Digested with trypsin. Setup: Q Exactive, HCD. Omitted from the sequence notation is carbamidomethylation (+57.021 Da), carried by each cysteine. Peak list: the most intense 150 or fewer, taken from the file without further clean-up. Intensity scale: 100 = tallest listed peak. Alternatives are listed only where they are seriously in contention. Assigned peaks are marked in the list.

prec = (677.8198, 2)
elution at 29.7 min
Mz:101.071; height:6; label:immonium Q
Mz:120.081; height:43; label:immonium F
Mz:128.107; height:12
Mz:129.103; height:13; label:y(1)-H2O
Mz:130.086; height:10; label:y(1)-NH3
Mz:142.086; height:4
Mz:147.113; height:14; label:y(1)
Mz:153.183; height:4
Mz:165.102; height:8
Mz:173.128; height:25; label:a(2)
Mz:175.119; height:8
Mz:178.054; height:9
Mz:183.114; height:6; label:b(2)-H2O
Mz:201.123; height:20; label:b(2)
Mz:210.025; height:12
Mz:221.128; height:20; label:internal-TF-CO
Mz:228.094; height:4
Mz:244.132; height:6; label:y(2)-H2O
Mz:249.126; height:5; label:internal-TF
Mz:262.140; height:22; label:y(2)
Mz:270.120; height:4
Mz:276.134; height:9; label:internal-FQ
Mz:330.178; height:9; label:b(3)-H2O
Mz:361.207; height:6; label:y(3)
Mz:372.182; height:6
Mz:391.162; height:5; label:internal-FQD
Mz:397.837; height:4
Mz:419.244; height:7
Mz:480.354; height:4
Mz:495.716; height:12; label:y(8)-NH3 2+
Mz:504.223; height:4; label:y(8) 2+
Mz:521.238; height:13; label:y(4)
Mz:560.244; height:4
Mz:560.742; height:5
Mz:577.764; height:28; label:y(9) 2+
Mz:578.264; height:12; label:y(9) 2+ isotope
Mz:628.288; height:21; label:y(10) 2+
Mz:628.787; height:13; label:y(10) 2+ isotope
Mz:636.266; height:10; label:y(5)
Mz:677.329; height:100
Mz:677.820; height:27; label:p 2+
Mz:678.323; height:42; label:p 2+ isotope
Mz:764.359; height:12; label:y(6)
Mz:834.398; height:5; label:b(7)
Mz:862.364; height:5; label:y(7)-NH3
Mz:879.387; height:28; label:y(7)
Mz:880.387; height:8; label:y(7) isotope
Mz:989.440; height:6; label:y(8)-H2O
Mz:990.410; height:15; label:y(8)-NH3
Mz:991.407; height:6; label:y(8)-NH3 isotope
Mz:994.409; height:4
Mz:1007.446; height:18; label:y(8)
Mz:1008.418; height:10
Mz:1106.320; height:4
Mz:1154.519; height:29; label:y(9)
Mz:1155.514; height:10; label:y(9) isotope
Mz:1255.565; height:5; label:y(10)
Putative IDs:
- VTFQDKDCVDK [99%]
Calculated mass: 1353.6235 Da
Bonds covered: 10 of 10
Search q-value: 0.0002
Neutral mass: 1353.625 Da